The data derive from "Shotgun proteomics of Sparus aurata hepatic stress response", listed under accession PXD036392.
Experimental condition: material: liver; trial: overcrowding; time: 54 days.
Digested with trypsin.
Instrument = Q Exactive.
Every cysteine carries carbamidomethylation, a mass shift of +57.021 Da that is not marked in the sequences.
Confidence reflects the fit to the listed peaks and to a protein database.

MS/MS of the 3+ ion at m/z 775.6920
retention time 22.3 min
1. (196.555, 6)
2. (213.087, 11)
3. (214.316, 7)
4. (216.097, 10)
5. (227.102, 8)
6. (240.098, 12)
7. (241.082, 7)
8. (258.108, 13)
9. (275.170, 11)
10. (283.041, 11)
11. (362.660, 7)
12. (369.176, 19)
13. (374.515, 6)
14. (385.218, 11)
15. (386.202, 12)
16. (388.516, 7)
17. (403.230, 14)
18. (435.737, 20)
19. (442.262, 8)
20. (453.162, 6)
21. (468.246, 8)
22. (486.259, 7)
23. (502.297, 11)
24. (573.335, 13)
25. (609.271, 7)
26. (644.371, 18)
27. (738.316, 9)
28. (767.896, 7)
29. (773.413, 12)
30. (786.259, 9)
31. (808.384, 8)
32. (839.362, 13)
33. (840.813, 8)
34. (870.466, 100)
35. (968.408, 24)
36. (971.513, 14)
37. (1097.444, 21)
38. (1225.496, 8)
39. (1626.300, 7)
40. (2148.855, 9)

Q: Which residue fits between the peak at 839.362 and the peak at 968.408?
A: Measured gap 129.046 versus residue mass 129.043: a match to glutamate (E).

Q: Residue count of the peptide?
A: Residues: 20.

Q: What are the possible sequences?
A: SQQQHETEEQETPEAAVQQK - 99%

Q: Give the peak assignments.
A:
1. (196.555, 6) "?"
2. (213.087, 11) "?"
3. (214.316, 7) "?"
4. (216.097, 10) "b2"
5. (227.102, 8) "int PE"
6. (240.098, 12) "int EQ-H2O"
7. (241.082, 7) "?"
8. (258.108, 13) "int EQ"
9. (275.170, 11) "y2"
10. (283.041, 11) "?"
11. (362.660, 7) "?"
12. (369.176, 19) "int PEAA"
13. (374.515, 6) "?"
14. (385.218, 11) "y3-H2O"
15. (386.202, 12) "y3-NH3"
16. (388.516, 7) "?"
17. (403.230, 14) "y3"
18. (435.737, 20) "y8++"
19. (442.262, 8) "?"
20. (453.162, 6) "?"
21. (468.246, 8) "int PEAAV"
22. (486.259, 7) "y9++"
23. (502.297, 11) "y4"
24. (573.335, 13) "y5"
25. (609.271, 7) "b5"
26. (644.371, 18) "y6"
27. (738.316, 9) "b6"
28. (767.896, 7) "?"
29. (773.413, 12) "y7"
30. (786.259, 9) "?"
31. (808.384, 8) "?"
32. (839.362, 13) "b7"
33. (840.813, 8) "?"
34. (870.466, 100) "y8"
35. (968.408, 24) "b8"
36. (971.513, 14) "y9"
37. (1097.444, 21) "b9"
38. (1225.496, 8) "b10"
39. (1626.300, 7) "?"
40. (2148.855, 9) "?"

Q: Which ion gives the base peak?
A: The identity of the m/z 870.466 peak is y8: the last 8 residues (PEAAVQQK), charge 1+.

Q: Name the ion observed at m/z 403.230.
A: m/z 403.230 is y3: the last 3 residues (QQK), charge 1+.

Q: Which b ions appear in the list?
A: b2, b5, b6, b7, b8, b9 and b10.